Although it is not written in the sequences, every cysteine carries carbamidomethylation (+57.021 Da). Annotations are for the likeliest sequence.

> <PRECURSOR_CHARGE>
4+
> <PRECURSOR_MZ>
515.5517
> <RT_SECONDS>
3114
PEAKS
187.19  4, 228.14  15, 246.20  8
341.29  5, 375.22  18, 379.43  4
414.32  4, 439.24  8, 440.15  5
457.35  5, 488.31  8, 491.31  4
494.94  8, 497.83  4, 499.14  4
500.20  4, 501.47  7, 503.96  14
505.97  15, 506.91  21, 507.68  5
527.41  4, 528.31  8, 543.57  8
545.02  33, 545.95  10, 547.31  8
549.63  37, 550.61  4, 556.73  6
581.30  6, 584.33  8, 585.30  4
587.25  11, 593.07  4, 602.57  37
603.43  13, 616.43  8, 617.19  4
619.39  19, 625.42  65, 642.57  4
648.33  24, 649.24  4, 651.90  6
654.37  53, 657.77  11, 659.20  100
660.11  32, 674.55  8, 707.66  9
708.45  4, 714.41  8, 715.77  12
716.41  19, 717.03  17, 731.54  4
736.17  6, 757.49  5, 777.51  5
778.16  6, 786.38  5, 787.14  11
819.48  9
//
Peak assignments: y2 at 246.20 | y3 at 375.22 | y4 at 488.31 | y7 at 757.49 | y10^2 at 528.31 | y11^2 at 593.07 | y12^2 at 674.55 | y15^3 at 549.63 | y17^3 at 625.42 | y18^3 at 654.37 | b2 at 187.19 | b4 at 414.32 | b5 at 527.41 | b6 at 584.33 | b12^2 at 651.90 | y2-H2O at 228.14 | b6 isotope at 585.30
Proposed sequence: VSNLLGKYEGKLPATIEAR
Confidence in the match: 0.99
Formula: C92H155N25O28 | Calculated mass: 2058.1473 Da | Error: +14.7 ppm | Share of listed intensity explained: 31% | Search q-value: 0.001

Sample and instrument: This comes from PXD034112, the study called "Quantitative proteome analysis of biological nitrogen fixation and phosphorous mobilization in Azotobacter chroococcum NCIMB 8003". The sample: organism: Azotobacter chroococcum; strain: NCIMB 8003; material: cells. Proteolytic enzyme: trypsin. The spectra come from Orbitrap Fusion, and fragmentation was by CID. Fragment m/z values are accurate only to about 0.5.